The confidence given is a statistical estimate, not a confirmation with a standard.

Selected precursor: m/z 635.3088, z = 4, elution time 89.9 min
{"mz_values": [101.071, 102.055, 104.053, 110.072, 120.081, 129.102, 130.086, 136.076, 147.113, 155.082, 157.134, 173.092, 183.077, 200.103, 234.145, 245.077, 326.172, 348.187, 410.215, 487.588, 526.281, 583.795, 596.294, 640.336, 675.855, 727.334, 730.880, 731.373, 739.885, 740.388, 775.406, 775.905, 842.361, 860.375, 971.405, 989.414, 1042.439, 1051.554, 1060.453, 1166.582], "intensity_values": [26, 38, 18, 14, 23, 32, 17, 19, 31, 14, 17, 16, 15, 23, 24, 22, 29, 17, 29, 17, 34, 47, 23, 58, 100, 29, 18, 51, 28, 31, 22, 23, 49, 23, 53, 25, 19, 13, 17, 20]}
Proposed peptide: EAARWMDEAQALDTADRFINSK, probable
Modified residues: none; Molecular formula: C108H168N32O37S; Mass error: +3.6 ppm; Matched intensity: 90%; Bond coverage: 10 of 21; Taxon: Mus musculus
Annotated peaks: 675.855 is y12^2+ | 640.336 is y11^2+ | 971.405 is b8-H2O | 731.373 is y13-NH3^2+ | 842.361 is b7-H2O | 583.795 is y10^2+ | 102.055 is a1 | 526.281 is y9^2+ | 129.102 is y1-H2O | 147.113 is y1 | 740.388 is y13^2+ iso1 | 727.334 is b6-H2O | 410.215 is b4-H2O | 739.885 is y13^2+ | 101.071 is Imm-Q | 989.414 is b8 | 234.145 is y2 | 200.103 is internal AQ | 860.375 is b7 | 775.905 is y14^2+ iso1 | 120.081 is Imm-F | 596.294 is b5-H2O | 775.406 is y14^2+ | 245.077 is internal DE | 1166.582 is y10 | 1042.439 is b9-H2O | 730.880 is y13-H2O^2+ | 104.053 is Imm-M | 1060.453 is b9 | 348.187 is y3 | 130.086 is y1-NH3 | 173.092 is a2 | 183.077 is b2-H2O | 1051.554 is y9

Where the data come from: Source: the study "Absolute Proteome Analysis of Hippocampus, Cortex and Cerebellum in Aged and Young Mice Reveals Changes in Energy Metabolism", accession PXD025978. Sample from Mus musculus. Digestion enzyme: trypsin. Instrument and fragmentation method: Q Exactive HF, HCD.